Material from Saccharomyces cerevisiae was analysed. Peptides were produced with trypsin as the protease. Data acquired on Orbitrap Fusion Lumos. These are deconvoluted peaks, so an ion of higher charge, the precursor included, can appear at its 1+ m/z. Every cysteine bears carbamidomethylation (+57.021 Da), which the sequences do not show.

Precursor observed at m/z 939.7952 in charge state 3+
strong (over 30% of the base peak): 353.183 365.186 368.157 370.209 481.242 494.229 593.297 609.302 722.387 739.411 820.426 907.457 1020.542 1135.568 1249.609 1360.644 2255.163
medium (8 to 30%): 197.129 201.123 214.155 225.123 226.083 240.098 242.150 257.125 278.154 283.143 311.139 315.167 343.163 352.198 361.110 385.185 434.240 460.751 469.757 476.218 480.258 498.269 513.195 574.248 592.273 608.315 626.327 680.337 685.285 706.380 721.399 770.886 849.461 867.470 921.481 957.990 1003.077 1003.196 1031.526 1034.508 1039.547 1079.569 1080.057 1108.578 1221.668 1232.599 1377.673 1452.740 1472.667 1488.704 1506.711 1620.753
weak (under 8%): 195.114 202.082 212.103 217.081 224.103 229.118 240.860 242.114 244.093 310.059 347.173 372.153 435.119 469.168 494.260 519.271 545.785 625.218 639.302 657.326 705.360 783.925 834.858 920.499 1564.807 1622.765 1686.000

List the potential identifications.
#1 QIQQQLQATSANEQNDLSNIVESMK - 99%

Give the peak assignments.
y2 +MK at 278.154; y3 +S at 365.186; y4 +E at 494.229; y5 +V at 593.297; y6 +I at 706.380; y7 +N at 820.426; y8 +S at 907.457; y9 +L at 1020.542; y10 +D at 1135.568; y11 +N at 1249.609; y12 +Q at 1377.673; y13 +E at 1506.711; y14 +N at 1620.753; b2 +QI at 242.150; b3 +Q at 370.209; b4 +Q at 498.269; b5 +Q at 626.327; b6 +L at 739.411; b7 +Q at 867.470; b9 +AT at 1039.547; y3-H2O at 347.173; y4-H2O at 476.218; y12-NH3 at 1360.644; y12-H2O++ at 680.337; y13-H2O at 1488.704; b2-NH3 at 225.123; b3-H2O at 352.198; b3-NH3 at 353.183; b4-H2O at 480.258; b4-NH3 at 481.242; b5-H2O at 608.315; b5-NH3 at 609.302; b6-H2O at 721.399; b6-NH3 at 722.387; b7-H2O at 849.461; b8-H2O at 920.499; b8-NH3 at 921.481; b10-H2O at 1108.578; a2 at 214.155; internal LS at 201.123; internal SN at 202.082; internal ES at 217.081; internal NE-H2O at 226.083; internal DL at 229.118; internal NE at 244.093; internal QQ at 257.125; internal LSN at 315.167; internal NDL at 343.163; internal NEQ at 372.153; internal QQQ at 385.185